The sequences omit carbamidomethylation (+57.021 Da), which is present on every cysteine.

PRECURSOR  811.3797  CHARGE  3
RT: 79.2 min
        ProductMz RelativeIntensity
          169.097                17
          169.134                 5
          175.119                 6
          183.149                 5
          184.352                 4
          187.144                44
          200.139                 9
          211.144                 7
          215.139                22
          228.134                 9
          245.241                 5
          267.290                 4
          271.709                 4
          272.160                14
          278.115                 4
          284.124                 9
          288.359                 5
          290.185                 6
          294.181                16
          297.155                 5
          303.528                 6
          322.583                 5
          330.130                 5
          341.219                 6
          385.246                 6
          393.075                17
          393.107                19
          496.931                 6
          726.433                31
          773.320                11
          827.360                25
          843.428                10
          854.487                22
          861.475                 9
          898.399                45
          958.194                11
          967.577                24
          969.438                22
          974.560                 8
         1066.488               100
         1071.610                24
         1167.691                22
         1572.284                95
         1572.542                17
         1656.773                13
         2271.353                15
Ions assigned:
187.144	a2
215.139	b2
272.160	b3
284.124	internal DPA
294.181	y2
297.155	internal PAAG
330.130	internal VDD
385.246	b4
827.360	y7
843.428	b8-H2O
898.399	y8
969.438	y9
1066.488	y10
Proposed sequence: TLGLVDDFYNIDPAAGTMEDFK
Reliability: very likely, 90%
Competing matches: none
PTMs: none; Elemental formula: C109H162N24O37S; Error: -3.3 ppm; Intensity explained: 42%; Measured neutral mass: 2431.117 Da; Residues the ladder does not order: T1-L2, V5-D12, G16-D20, F21-K22
Probably mixed in: LINLSLLQPMPLLR (2+), giving y1 175.119, b3 341.219, y6 726.433, y7 854.487, y8 967.577, y10 1167.691

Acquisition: Biological source: Schistosoma mansoni. The sample: material: esophageal fragment; time: adult, 45 days after mouse infection. Enzyme used for proteolysis: trypsin.